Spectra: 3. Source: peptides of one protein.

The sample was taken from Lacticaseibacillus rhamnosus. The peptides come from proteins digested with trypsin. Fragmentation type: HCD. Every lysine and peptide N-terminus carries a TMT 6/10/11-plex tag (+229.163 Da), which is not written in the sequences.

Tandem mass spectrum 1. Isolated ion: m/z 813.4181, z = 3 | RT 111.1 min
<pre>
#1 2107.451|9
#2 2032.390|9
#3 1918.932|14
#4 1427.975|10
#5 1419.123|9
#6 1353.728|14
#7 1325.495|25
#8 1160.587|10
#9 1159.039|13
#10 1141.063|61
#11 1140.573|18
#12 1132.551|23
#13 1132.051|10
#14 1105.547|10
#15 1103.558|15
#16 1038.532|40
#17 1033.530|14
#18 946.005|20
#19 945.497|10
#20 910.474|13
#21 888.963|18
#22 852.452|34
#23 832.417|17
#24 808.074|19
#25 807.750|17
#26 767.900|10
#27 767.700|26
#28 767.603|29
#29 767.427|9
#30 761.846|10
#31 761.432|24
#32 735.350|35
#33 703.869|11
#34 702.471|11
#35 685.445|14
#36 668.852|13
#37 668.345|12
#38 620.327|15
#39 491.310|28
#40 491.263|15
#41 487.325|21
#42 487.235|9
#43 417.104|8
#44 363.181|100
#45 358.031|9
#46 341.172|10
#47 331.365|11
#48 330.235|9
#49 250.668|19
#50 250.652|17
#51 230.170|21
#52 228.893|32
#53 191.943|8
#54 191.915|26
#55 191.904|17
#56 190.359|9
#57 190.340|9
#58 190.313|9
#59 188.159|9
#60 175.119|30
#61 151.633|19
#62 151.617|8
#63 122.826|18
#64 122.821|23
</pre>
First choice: QFDDNKEAQELLADGMR 0.99
Annotated peaks:
<pre>
#1 2107.451|9 unknown
#2 2032.390|9 unknown
#3 1918.932|14 unknown
#4 1427.975|10 unknown
#5 1419.123|9 unknown
#6 1353.728|14 unknown
#7 1325.495|25 unknown
#8 1160.587|10 unknown
#9 1159.039|13 unknown
#10 1141.063|61 unknown
#11 1140.573|18 unknown
#12 1132.551|23 b16^2
#13 1132.051|10 unknown
#14 1105.547|10 unknown
#15 1103.558|15 y10
#16 1038.532|40 b14^2
#17 1033.530|14 unknown
#18 946.005|20 b12^2+i
#19 945.497|10 b12^2
#20 910.474|13 unknown
#21 888.963|18 b11^2
#22 852.452|34 y13^2
#23 832.417|17 b10^2
#24 808.074|19 unknown
#25 807.750|17 prec-NH3^3
#26 767.900|10 b9^2
#27 767.700|26 unknown
#28 767.603|29 unknown
#29 767.427|9 unknown
#30 761.846|10 unknown
#31 761.432|24 unknown
#32 735.350|35 b4
#33 703.869|11 b8^2
#34 702.471|11 unknown
#35 685.445|14 unknown
#36 668.852|13 b7^2+i
#37 668.345|12 b7^2
#38 620.327|15 b3
#39 491.310|28 unknown
#40 491.263|15 unknown
#41 487.325|21 unknown
#42 487.235|9 unknown
#43 417.104|8 unknown
#44 363.181|100 y3
#45 358.031|9 unknown
#46 341.172|10 unknown
#47 331.365|11 unknown
#48 330.235|9 a1
#49 250.668|19 unknown
#50 250.652|17 unknown
#51 230.170|21 cleaved tag
#52 228.893|32 unknown
#53 191.943|8 unknown
#54 191.915|26 unknown
#55 191.904|17 unknown
#56 190.359|9 unknown
#57 190.340|9 unknown
#58 190.313|9 unknown
#59 188.159|9 unknown
#60 175.119|30 y1
#61 151.633|19 unknown
#62 151.617|8 unknown
#63 122.826|18 unknown
#64 122.821|23 unknown
</pre>

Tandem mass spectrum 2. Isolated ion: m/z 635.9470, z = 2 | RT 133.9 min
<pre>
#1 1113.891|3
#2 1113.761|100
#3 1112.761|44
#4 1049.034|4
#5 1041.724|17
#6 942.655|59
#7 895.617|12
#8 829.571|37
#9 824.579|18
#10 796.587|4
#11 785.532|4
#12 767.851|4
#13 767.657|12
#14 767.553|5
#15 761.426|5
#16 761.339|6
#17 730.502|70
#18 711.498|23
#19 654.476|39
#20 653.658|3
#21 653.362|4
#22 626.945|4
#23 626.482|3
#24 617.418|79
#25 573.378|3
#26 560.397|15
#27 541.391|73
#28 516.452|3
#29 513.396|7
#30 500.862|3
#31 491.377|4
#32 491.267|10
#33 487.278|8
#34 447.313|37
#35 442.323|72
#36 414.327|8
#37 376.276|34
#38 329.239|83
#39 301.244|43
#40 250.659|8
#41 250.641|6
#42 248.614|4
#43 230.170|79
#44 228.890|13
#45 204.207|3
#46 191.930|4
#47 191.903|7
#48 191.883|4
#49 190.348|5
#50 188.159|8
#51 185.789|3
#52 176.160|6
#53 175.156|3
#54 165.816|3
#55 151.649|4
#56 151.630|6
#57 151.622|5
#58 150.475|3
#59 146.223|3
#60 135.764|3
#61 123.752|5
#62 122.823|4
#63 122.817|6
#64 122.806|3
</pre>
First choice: VLVLGLAK 0.99
Annotated peaks:
<pre>
#1 1113.891|3 unknown
#2 1113.761|100 unknown
#3 1112.761|44 unknown
#4 1049.034|4 unknown
#5 1041.724|17 unknown
#6 942.655|59 y7
#7 895.617|12 b7
#8 829.571|37 y6
#9 824.579|18 b6
#10 796.587|4 a6
#11 785.532|4 unknown
#12 767.851|4 unknown
#13 767.657|12 unknown
#14 767.553|5 unknown
#15 761.426|5 unknown
#16 761.339|6 unknown
#17 730.502|70 y5
#18 711.498|23 b5
#19 654.476|39 b4
#20 653.658|3 unknown
#21 653.362|4 unknown
#22 626.945|4 prec-H2O^2
#23 626.482|3 a4
#24 617.418|79 y4
#25 573.378|3 unknown
#26 560.397|15 y3
#27 541.391|73 b3
#28 516.452|3 unknown
#29 513.396|7 a3
#30 500.862|3 unknown
#31 491.377|4 unknown
#32 491.267|10 unknown
#33 487.278|8 unknown
#34 447.313|37 y2
#35 442.323|72 b2
#36 414.327|8 a2
#37 376.276|34 y1
#38 329.239|83 b1
#39 301.244|43 a1
#40 250.659|8 unknown
#41 250.641|6 unknown
#42 248.614|4 unknown
#43 230.170|79 cleaved tag
#44 228.890|13 unknown
#45 204.207|3 unknown
#46 191.930|4 unknown
#47 191.903|7 unknown
#48 191.883|4 unknown
#49 190.348|5 unknown
#50 188.159|8 unknown
#51 185.789|3 unknown
#52 176.160|6 unknown
#53 175.156|3 unknown
#54 165.816|3 unknown
#55 151.649|4 unknown
#56 151.630|6 unknown
#57 151.622|5 unknown
#58 150.475|3 unknown
#59 146.223|3 unknown
#60 135.764|3 unknown
#61 123.752|5 unknown
#62 122.823|4 unknown
#63 122.817|6 unknown
#64 122.806|3 unknown
</pre>

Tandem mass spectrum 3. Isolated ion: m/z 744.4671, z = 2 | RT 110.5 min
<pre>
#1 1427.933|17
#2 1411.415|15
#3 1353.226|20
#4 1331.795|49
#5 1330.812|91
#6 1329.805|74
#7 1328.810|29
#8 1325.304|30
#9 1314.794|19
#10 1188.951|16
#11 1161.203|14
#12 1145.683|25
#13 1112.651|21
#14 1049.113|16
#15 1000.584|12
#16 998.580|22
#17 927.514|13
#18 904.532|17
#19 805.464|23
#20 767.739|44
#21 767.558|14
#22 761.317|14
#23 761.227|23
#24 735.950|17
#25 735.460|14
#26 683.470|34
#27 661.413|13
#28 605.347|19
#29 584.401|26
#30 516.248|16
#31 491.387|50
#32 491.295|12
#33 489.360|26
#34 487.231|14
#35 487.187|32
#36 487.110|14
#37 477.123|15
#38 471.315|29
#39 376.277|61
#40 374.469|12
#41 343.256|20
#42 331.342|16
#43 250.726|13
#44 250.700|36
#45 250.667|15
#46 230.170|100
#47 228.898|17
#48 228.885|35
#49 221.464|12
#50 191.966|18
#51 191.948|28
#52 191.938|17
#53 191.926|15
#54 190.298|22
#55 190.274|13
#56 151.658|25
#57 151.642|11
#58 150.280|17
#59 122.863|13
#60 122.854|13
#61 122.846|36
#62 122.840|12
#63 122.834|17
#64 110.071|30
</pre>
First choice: LGALVTVNDK 0.99
Annotated peaks:
<pre>
#1 1427.933|17 unknown
#2 1411.415|15 unknown
#3 1353.226|20 unknown
#4 1331.795|49 unknown
#5 1330.812|91 unknown
#6 1329.805|74 unknown
#7 1328.810|29 unknown
#8 1325.304|30 unknown
#9 1314.794|19 unknown
#10 1188.951|16 unknown
#11 1161.203|14 unknown
#12 1145.683|25 y9
#13 1112.651|21 b9
#14 1049.113|16 unknown
#15 1000.584|12 y7-NH3
#16 998.580|22 unknown
#17 927.514|13 unknown
#18 904.532|17 y6
#19 805.464|23 y5
#20 767.739|44 unknown
#21 767.558|14 unknown
#22 761.317|14 unknown
#23 761.227|23 unknown
#24 735.950|17 prec-NH3^2
#25 735.460|14 prec-H2O^2
#26 683.470|34 b5
#27 661.413|13 unknown
#28 605.347|19 y3
#29 584.401|26 b4
#30 516.248|16 unknown
#31 491.387|50 unknown
#32 491.295|12 unknown
#33 489.360|26 unknown
#34 487.231|14 unknown
#35 487.187|32 unknown
#36 487.110|14 unknown
#37 477.123|15 unknown
#38 471.315|29 b3
#39 376.277|61 y1
#40 374.469|12 unknown
#41 343.256|20 b1
#42 331.342|16 unknown
#43 250.726|13 unknown
#44 250.700|36 unknown
#45 250.667|15 unknown
#46 230.170|100 cleaved tag
#47 228.898|17 unknown
#48 228.885|35 unknown
#49 221.464|12 unknown
#50 191.966|18 unknown
#51 191.948|28 unknown
#52 191.938|17 unknown
#53 191.926|15 unknown
#54 190.298|22 unknown
#55 190.274|13 unknown
#56 151.658|25 unknown
#57 151.642|11 unknown
#58 150.280|17 unknown
#59 122.863|13 unknown
#60 122.854|13 unknown
#61 122.846|36 unknown
#62 122.840|12 unknown
#63 122.834|17 unknown
#64 110.071|30 unknown
</pre>

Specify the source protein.
UDP-N-acetylmuramoylalanine--D-glutamate ligase (murD, A0AAX0K3Y9).

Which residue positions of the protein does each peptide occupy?
VLVLGLAK (12-19), LGALVTVNDK (31-40), QFDDNKEAQELLADGMR (42-58).

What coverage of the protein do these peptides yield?
covered=35; length=459 residues; coverage=8%